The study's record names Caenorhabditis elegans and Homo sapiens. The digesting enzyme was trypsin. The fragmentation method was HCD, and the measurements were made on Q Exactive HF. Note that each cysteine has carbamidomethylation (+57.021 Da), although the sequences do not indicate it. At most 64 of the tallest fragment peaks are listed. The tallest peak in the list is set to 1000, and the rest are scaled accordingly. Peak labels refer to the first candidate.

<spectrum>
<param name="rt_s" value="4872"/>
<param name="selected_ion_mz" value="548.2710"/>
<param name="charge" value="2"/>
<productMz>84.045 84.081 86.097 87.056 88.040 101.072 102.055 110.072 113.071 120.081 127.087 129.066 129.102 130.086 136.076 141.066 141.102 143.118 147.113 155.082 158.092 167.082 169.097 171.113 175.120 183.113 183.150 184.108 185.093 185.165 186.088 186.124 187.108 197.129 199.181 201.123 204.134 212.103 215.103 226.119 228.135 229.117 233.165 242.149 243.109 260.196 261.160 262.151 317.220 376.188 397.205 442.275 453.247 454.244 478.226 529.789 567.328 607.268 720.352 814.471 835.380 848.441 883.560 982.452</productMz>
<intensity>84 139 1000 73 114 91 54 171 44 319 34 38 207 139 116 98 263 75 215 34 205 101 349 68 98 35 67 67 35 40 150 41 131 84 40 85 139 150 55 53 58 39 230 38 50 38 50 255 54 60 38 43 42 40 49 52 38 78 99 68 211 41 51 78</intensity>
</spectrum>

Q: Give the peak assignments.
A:
- 175.120: y1 +R
- 262.151: y2 +S
- 478.226: y4 +TD
- 607.268: y5 +E
- 720.352: y6 +I
- 835.380: y7 +D
- 982.452: y8 +F
- 261.160: b2 +IF
- 376.188: b3 +D
- 158.092: y1-NH3
- 233.165: a2
- 84.045: imm. E-H2O
- 86.097: imm. L/I
- 88.040: imm. D
- 102.055: imm. E
- 120.081: imm. F

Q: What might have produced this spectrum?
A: IFDIETDSR
Posterior probability: 99%
Lower-ranked matches: none found

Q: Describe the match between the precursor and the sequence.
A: The calculated value is m/z 548.2695, and the resulting error is +2.8 ppm.

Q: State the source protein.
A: Probable manganese-transporting ATPase catp-8 (catp-8, P90747, Caenorhabditis elegans), residues 321 to 329.